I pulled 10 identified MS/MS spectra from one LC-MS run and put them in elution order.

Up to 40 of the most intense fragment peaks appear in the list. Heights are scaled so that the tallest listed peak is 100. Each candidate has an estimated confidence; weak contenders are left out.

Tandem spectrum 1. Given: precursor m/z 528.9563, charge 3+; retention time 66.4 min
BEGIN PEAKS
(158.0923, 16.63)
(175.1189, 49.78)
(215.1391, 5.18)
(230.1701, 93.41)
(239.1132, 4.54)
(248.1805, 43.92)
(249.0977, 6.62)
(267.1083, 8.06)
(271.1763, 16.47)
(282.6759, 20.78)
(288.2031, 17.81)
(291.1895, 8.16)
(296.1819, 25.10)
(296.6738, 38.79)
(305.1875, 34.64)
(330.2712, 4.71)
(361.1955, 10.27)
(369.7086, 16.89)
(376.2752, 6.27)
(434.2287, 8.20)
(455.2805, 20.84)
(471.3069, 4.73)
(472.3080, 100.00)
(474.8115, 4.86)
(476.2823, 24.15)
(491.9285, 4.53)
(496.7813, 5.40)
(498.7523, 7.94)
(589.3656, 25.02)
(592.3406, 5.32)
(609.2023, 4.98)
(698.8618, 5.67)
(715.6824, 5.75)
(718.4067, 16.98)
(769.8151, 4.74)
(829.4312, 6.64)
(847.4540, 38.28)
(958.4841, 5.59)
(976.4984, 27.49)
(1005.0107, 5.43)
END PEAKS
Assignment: (tmt)-KNHEEEISTLR
Probability: 95%
Molecular formula: C64[13C]4H114N19[15N]O23
Measured neutral mass: 1583.847 Da
Annotation: 158.0923: y1-NH3; 175.1189: y1; 215.1391: int TL; 230.1701: intact tag; 239.1132: int HE-CO; 249.0977: int HE-H2O; 267.1083: int HE; 271.1763: y2-NH3; 288.2031: y2; 296.1819: b3-H2O++; 296.6738: b3-NH3++; 305.1875: b3++; 330.2712: a1; 361.1955: b4-NH3++; 369.7086: b4++; 434.2287: b5++; 455.2805: b2-NH3; 472.3080: b2; 476.2823: y4; 498.7523: b6++; 589.3656: y5; 592.3406: b3-NH3; 718.4067: y6; 847.4540: y7; 958.4841: y8-H2O; 976.4984: y8

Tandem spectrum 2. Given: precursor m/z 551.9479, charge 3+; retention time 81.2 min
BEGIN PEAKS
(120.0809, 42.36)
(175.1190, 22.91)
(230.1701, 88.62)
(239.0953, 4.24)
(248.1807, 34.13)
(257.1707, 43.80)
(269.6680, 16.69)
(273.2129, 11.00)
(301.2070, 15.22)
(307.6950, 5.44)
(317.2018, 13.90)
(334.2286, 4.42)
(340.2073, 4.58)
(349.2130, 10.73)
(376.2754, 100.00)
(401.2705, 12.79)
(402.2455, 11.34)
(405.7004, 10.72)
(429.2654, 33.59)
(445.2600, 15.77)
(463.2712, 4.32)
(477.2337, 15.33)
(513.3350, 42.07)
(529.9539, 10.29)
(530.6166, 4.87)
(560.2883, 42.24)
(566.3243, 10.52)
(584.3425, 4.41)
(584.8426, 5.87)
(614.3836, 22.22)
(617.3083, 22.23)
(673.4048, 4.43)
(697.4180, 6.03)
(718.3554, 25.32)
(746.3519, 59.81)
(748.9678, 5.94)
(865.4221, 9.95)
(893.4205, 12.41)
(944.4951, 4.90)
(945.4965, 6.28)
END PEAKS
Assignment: (tmt)-SQN(deam)GEFM(ox)THK(tmt)
Probability: 99%
Molecular formula: C65[13C]8H114N16[15N]2O23S
Measured neutral mass: 1652.822 Da
Annotation: 120.0809: F immonium; 230.1701: intact tag; 257.1707: y2++; 307.6950: y3++; 317.2018: b1; 376.2754: y1; 445.2600: b2; 513.3350: y2; 530.6166: precursor-CH4SO+++; 560.2883: b3; 614.3836: y3; 617.3083: b4; 697.4180: y4-CH4SO; 718.3554: a5; 746.3519: b5; 865.4221: a6; 893.4205: b6

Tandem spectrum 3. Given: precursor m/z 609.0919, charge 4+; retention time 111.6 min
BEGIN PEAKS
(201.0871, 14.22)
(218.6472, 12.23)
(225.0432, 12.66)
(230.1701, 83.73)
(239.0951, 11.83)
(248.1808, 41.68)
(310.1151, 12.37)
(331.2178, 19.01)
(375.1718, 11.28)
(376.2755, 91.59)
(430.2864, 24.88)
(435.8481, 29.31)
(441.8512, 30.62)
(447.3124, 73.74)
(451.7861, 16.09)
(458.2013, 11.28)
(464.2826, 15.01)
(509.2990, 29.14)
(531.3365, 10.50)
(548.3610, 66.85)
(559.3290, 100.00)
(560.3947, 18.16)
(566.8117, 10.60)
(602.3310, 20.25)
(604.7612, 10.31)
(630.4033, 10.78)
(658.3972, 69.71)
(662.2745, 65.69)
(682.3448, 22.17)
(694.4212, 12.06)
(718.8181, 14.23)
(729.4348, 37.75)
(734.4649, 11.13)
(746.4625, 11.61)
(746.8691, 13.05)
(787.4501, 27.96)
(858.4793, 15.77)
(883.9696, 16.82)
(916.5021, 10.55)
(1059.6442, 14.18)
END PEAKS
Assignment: (tmt)-TVEVAEGEAVRTPQ(deam)SVTAK(tmt) picked at isotope +2
Probability: 90%
Molecular formula: C99[13C]8H181N25[15N]2O36
Measured neutral mass: 2432.338 Da (M+2 peak)
Annotation: 201.0871: int AE; 230.1701: intact tag; 331.2178: b1; 376.2755: y1; 430.2864: b2; 447.3124: y2; 531.3365: a3; 548.3610: y3; 559.3290: b3; 630.4033: y4-NH3; 658.3972: b4; 729.4348: b5; 734.4649: y5; 858.4793: b6

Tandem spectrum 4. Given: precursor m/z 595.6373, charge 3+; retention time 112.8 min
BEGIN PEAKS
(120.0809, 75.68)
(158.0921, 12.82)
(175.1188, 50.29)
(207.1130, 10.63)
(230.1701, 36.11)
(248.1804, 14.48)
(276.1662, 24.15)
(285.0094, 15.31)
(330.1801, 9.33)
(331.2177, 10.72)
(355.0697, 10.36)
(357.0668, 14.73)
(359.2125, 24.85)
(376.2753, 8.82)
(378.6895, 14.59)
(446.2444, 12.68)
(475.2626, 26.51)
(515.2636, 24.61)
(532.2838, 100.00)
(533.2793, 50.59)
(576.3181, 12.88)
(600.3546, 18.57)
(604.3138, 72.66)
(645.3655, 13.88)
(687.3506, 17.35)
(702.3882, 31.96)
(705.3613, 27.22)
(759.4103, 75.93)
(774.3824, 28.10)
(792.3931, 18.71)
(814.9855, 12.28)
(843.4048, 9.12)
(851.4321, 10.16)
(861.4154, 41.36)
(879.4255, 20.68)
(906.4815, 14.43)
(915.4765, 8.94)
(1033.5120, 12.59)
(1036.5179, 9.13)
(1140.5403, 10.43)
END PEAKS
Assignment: (tmt)-Q(deam)SSATSSFGGLGGGSVR
Probability: 99%
Molecular formula: C71[13C]4H122N21[15N]O28
Measured neutral mass: 1783.890 Da
Annotation: 120.0809: F immonium; 158.0921: y1-NH3; 175.1188: y1; 230.1701: intact tag; 331.2177: a1; 359.2125: b1; 446.2444: b2; 475.2626: y5; 515.2636: b3-H2O; 532.2838: y6; 533.2793: b3; 576.3181: a4; 604.3138: b4; 645.3655: y7; 687.3506: b5-H2O; 702.3882: y8; 705.3613: b5; 759.4103: y9; 774.3824: b6-H2O; 792.3931: b6; 851.4321: a7; 861.4154: b7-H2O; 879.4255: b7; 906.4815: y10; 1140.5403: b10

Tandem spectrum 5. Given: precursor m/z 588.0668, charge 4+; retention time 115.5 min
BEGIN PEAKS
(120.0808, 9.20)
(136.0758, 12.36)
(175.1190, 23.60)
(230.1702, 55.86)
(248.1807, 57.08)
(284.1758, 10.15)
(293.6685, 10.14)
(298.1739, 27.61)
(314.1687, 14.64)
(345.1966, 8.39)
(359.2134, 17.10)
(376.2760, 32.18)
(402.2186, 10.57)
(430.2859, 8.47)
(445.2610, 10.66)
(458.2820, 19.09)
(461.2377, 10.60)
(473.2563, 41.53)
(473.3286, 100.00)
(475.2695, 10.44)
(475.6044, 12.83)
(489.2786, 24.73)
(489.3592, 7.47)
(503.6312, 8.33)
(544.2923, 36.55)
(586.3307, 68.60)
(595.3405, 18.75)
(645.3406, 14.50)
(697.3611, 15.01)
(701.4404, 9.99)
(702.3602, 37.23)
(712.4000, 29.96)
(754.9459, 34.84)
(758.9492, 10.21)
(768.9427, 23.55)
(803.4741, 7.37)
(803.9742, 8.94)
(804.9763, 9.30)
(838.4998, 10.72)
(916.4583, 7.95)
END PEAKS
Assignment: (tmt)-DGAATGVDAIC(cam)IHHLDPK(tmt) picked at isotope +1
Probability: 99%
Molecular formula: C96[13C]8H168N26[15N]2O31S
Measured neutral mass: 2348.238 Da (M+1 peak)
Annotation: 230.1702: intact tag; 345.1966: b1; 376.2760: y1; 402.2186: b2; 445.2610: a3; 473.2563: b3; 473.3286: y2; 544.2923: b4; 645.3406: b5; 701.4404: y4; 702.3602: b6; 838.4998: y5; 916.4583: b8

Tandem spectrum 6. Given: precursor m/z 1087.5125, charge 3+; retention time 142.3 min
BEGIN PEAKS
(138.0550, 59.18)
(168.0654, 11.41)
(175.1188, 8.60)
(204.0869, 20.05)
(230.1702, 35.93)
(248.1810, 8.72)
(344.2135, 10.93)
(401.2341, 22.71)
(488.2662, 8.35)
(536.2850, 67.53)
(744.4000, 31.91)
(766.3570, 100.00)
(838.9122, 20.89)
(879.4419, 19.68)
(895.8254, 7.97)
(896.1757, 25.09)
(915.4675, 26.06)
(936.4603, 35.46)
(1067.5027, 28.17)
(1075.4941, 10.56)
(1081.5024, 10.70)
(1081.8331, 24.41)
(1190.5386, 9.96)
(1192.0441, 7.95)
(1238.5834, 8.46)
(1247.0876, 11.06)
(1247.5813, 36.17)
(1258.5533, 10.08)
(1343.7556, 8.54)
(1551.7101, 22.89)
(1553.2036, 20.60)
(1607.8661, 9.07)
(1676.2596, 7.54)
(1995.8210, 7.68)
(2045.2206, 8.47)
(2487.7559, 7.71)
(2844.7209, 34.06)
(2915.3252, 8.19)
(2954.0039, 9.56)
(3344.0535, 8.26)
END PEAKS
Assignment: (tmt)-NGSYDIGMAC(cam)GVESMSLADRGNPGNITSR picked at isotope +2
Probability: 90%
Molecular formula: C129[13C]4H217N40[15N]O48S3
Measured neutral mass: 3259.516 Da (M+2 peak)
Annotation: 175.1188: y1; 230.1702: intact tag; 344.2135: b1; 401.2341: b2; 488.2662: b3; 536.2850: y10++; 744.4000: y7; 766.3570: b5; 879.4419: b6; 915.4675: y9; 936.4603: b7; 1067.5027: b8; 1190.5386: y23++; 1192.0441: b21-H2O++; 1238.5834: y24-NH3++; 1247.0876: y24++; 1247.5813: y24++ iso1; 2915.3252: y28

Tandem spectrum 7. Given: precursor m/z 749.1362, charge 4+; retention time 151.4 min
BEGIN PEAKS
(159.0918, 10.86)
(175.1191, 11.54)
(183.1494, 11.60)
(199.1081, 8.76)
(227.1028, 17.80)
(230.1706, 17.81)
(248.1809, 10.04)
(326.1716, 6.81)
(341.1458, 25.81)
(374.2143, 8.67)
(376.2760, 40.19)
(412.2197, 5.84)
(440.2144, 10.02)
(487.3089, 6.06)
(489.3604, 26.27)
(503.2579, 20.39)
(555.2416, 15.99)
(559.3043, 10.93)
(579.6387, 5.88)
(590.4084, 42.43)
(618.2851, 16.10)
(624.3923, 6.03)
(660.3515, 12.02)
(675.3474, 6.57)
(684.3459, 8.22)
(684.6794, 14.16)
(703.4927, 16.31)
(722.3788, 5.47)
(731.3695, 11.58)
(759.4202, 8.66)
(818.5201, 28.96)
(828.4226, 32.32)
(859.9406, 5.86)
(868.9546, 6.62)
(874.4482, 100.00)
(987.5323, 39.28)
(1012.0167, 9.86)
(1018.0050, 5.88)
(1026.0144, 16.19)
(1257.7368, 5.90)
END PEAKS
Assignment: (tmt)-RTLSPEFNERFEWELPLDEAQR picked at isotope +2
Probability: 90%
Molecular formula: C131[13C]4H204N35[15N]O41
Measured neutral mass: 2992.516 Da (M+2 peak)
Annotation: 159.0918: W immonium; 175.1191: y1; 230.1706: intact tag; 326.1716: int PLD; 374.2143: y3; 503.2579: y4; 618.2851: y5; 684.3459: b14+++; 684.6794: b14+++ iso1; 731.3695: y6; 828.4226: y7; 859.9406: b12-NH3++; 1026.0144: b14++

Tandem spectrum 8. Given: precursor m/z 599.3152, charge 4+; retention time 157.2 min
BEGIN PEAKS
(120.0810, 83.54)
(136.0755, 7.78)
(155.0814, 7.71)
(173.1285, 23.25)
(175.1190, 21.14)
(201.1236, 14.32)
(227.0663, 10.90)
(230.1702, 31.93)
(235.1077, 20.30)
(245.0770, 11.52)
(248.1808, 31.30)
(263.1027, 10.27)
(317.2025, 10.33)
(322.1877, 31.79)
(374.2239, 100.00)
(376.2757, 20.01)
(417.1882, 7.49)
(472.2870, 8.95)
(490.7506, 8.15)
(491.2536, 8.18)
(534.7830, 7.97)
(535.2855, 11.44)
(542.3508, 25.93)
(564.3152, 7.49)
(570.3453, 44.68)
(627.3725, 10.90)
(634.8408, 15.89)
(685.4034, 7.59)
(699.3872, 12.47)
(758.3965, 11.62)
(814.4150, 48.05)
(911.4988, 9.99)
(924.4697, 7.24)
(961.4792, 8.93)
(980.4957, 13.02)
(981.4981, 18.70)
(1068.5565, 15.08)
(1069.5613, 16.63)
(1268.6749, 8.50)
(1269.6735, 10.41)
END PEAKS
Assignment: (tmt)-SGPVEDFVSLAM(ox)VGGHLEFR picked at isotope +2
Probability: 90%
Molecular formula: C104[13C]4H167N26[15N]O32S
Measured neutral mass: 2393.232 Da (M+2 peak)
Annotation: 120.0810: F immonium; 155.0814: int GP; 173.1285: int SL-CO; 175.1190: y1; 201.1236: int SL; 227.0663: int ED-H2O; 230.1702: intact tag; 235.1077: int DF-CO; 245.0770: int ED; 263.1027: int DF; 317.2025: b1; 322.1877: y2; 374.2239: b2; 542.3508: a4; 564.3152: y4; 570.3453: b4; 699.3872: b5; 758.3965: y6; 814.4150: b6; 961.4792: b7; 1068.5565: y10-CH4SO; 1069.5613: y10-CH4SO iso1; 1268.6749: y12-CH4SO; 1269.6735: y12-CH4SO iso1

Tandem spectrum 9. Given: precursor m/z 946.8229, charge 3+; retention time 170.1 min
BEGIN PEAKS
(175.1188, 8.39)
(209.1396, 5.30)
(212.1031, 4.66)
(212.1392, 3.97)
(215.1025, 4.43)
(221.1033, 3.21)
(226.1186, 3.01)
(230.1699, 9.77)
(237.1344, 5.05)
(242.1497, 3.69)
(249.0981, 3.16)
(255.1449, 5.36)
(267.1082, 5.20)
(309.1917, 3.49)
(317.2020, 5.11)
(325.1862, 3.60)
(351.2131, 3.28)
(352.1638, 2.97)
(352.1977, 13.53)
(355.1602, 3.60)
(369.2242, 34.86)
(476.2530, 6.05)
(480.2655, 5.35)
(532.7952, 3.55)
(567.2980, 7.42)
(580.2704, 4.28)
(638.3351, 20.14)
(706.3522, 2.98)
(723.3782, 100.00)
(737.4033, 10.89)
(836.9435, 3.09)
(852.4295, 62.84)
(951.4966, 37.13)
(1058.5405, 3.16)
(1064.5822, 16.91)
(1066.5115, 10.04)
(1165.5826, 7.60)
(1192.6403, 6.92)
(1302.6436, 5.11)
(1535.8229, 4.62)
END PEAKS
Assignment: (tmt)-SYSAVDVLQTLEHVDLDPQEPPR picked at isotope +1
Probability: 99%
Molecular formula: C122[13C]4H198N31[15N]O42
Measured neutral mass: 2837.447 Da (M+1 peak)
Annotation: 175.1188: y1; 209.1396: int HV-CO; 215.1025: int VD; 226.1186: int PQ; 230.1699: intact tag; 237.1344: int HV; 242.1497: int LQ; 249.0981: int EH-H2O; 255.1449: y2-NH3; 267.1082: int EH; 317.2020: b1; 351.2131: y3-H2O; 352.1638: int HVD; 352.1977: y3-NH3; 355.1602: int PQE; 369.2242: y3; 476.2530: y8++; 480.2655: b2; 567.2980: b3; 638.3351: b4; 706.3522: y6-NH3; 723.3782: y6; 737.4033: b5; 836.9435: b13++; 852.4295: b6; 951.4966: b7; 1064.5822: b8; 1066.5115: y9; 1165.5826: y10; 1192.6403: b9; 1302.6436: y11; 1535.8229: b12

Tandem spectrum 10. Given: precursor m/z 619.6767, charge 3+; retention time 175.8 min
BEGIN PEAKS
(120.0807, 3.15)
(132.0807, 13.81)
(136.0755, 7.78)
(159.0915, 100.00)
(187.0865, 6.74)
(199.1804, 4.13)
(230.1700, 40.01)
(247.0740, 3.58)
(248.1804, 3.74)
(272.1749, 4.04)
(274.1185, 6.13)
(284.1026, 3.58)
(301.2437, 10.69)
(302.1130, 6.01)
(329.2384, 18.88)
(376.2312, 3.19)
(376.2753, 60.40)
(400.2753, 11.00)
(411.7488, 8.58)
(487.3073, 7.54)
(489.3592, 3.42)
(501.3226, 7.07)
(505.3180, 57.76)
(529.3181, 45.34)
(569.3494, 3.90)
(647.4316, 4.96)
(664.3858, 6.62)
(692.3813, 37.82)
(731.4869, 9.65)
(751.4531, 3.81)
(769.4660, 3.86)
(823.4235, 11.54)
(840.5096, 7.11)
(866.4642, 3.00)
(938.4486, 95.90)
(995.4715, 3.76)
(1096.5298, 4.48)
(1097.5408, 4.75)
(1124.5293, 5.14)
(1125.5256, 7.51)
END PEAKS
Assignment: (tmt)-VAEYMDWILEK(tmt) picked at isotope +2
Probability: 99%
Molecular formula: C81[13C]8H137N15[15N]2O23S
Measured neutral mass: 1856.008 Da (M+2 peak)
Annotation: 136.0755: Y immonium; 159.0915: W immonium; 230.1700: intact tag; 247.0740: int MD; 274.1185: int DW-CO; 301.2437: a1; 302.1130: int DW; 329.2384: b1; 376.2753: y1; 400.2753: b2; 487.3073: y2-H2O; 501.3226: a3; 505.3180: y2; 529.3181: b3; 664.3858: a4; 692.3813: b4; 731.4869: y4; 823.4235: b5; 938.4486: b6; 1096.5298: a7; 1097.5408: a7 iso1; 1124.5293: b7; 1125.5256: b7 iso1

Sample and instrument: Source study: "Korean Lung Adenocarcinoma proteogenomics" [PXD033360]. Origin (species): Homo sapiens. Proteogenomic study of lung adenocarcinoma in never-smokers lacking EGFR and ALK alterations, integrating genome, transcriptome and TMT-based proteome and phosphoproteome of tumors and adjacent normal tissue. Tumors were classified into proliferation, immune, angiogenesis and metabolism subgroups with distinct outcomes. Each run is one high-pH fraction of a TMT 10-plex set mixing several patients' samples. Sample conditions: material: lung tissue; clinical group: never-smoker lung adenocarcinoma without EGFR or ALK alteration; extract: tryptic peptides, high-pH reversed-phase fraction, global proteome; fraction: 6. Protease used: trypsin. Tandem mass spectra were obtained on Q Exactive by means of HCD fragmentation.